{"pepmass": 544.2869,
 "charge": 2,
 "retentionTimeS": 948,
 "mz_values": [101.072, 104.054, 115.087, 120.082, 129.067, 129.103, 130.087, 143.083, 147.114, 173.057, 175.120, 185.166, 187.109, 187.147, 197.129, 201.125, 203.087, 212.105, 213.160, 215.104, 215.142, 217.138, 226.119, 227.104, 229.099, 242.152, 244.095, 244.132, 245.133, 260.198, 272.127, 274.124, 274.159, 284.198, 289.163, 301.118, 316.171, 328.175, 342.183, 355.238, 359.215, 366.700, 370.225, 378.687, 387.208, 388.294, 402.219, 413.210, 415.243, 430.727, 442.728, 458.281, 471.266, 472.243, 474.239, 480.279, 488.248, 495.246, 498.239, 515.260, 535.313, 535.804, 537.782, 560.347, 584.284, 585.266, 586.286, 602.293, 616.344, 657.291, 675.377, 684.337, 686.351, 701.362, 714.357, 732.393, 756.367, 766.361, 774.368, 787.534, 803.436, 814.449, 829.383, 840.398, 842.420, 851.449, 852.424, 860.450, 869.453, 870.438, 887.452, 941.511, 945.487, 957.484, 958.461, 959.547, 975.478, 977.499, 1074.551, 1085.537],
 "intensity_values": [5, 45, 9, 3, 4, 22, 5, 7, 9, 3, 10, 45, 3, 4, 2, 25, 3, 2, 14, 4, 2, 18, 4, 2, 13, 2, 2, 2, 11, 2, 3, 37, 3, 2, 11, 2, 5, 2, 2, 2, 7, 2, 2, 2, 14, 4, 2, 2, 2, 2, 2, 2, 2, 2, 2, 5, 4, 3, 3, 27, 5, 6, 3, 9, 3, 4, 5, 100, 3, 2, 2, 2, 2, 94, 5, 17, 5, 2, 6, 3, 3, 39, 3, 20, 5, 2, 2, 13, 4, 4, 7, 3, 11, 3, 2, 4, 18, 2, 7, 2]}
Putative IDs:
1. AAMLVSPENR, very high, 99%
Chemical formula: C45H78N14O15S
Monoisotopic mass: 1086.5492 Da
Error: +9.2 ppm
Bond coverage: 7 of 9
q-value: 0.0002
From protein: Lipoprotein (C3Y92_01110, A0A4P6HQ20)
Protein positions: 83-92
Neutral mass: 1086.559 Da
Order not fixed by the main ion series: P7-E8
Explained peaks: 175.12 [y1+], 289.16 [y2+], 515.26 [y4+], 602.29 [y5+], 701.36 [y6+], 814.45 [y7+], 945.49 [y8+], 143.08 [b2+], 274.12 [b3+], 387.21 [b4+], 584.28 [y5-H2O+], 585.27 [y5-NH3+], 684.34 [y6-NH3+], 342.18 [y6-H2O++], 115.09 [a2+], 359.22 [a4+], 187.11 [int. VS], 203.09 [int. AM], 217.14 [int. ML-CO], 227.10 [int. PE], 244.10 [int. EN], 245.13 [int. ML], 316.17 [int. AML], 415.24 [int. AMLV], 104.05 [immonium M]
Likely interfering peptide: VIVDKENSTIVDGAGDGDKIK (4+), giving 147.11 [y1+], 213.16 [b2+], 260.20 [y2+], 388.29 [y3+], 560.35 [y5+], 732.39 [y7+], 803.44 [y8+], 860.45 [y9+], 975.48 [y10+], 1074.55 [y11+]

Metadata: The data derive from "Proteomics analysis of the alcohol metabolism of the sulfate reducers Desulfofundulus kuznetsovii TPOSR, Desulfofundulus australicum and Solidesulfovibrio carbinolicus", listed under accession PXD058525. Sample conditions: material: cells; genotype: wild type; treatment: electron donor: ethanol; dose: 20 mM; medium: sulfate basal medium with cobalt and vitamin B12; time: mid-exponential phase. Digest: trypsin. Setup: Orbitrap Exploris 480, HCD.